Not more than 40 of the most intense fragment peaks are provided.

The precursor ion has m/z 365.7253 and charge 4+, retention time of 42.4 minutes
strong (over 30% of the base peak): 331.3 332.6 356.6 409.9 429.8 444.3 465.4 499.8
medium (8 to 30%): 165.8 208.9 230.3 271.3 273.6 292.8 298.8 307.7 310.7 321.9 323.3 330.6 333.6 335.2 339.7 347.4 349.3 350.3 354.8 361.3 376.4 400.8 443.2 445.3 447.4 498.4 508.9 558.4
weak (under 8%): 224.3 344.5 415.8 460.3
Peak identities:
- y1 +K(+229.16), 376.4
- y2 +A, 447.4
- y2^2, 224.3
- y5^2 +PHH, 409.9
- y6^2 +T, 460.3
- y7^2 +P, 508.9
- b1 +(+229.16)-T, 331.3
- b2 +L, 444.3
- b4^2 +PT, 321.9
- b6-H2O^2, 429.8
- b2 M+1, 445.3
ID: (+229.16)-TLPTPHHAK(+229.16) (confidence 99%)
Modified residues: a TMT 6/10/11-plex tag on the N-terminus and a TMT 6/10/11-plex tag on K9
Chemical formula: C61[13C]8H112N16[15N]2O16
Precursor error: +0.6 ppm
Intensity explained: 33%
Cleavages seen: 6 of 8
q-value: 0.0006
Precursor neutral mass: 1458.872 Da
Order not fixed by the main ion series: P5-H7

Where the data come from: Sample source (organism): Paratrimastix pyriformis. The sample: material: cells; tmt channels: differential centrifugation subcellular fractions (LOPIT). enzyme=trypsin. Note that the data were acquired on Orbitrap Fusion with CID fragmentation. The fragment scans are low resolution (about ±0.5 m/z).